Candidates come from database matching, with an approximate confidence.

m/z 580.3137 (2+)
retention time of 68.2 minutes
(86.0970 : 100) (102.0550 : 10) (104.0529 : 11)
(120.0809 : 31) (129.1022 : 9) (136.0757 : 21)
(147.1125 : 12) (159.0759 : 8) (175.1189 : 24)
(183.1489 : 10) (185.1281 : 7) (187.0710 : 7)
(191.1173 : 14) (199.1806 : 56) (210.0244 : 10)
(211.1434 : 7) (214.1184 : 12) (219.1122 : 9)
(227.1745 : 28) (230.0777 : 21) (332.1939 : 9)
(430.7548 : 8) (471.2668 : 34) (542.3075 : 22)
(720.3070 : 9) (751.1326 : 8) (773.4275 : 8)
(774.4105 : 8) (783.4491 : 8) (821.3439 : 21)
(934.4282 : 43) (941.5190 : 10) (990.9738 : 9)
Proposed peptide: FAGTQLAPAQR (confident, 99%)
PTMs: none; Formula: C51H82N16O15; Monoisotopic mass: 1158.6146 Da; Explained intensity: 44%; Bonds covered: 5 of 10; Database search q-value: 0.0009; Precursor neutral mass: 1158.613 Da
Fragment matches: Imm-L/I 86.0970, Imm-F 120.0809, GT internal 159.0759, y1+ 175.1189, LA internal 185.1281, a2+ 191.1173, b2+ 219.1122, y4+ 471.2668, y5+ 542.3075, y7+ 783.4491, y9+ 941.5190

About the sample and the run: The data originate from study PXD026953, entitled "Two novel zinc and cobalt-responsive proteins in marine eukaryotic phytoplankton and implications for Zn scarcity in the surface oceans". The sample: organism: Thalassiosira pseudonana; strain: CCMP1335; material: whole cells; treatment: zinc added (no cobalt); time: log phase; medium: EDTA-buffered trace metal seawater medium. The peptides result from digestion with trypsin. The mass spectrometer used for acquisition was Q Exactive.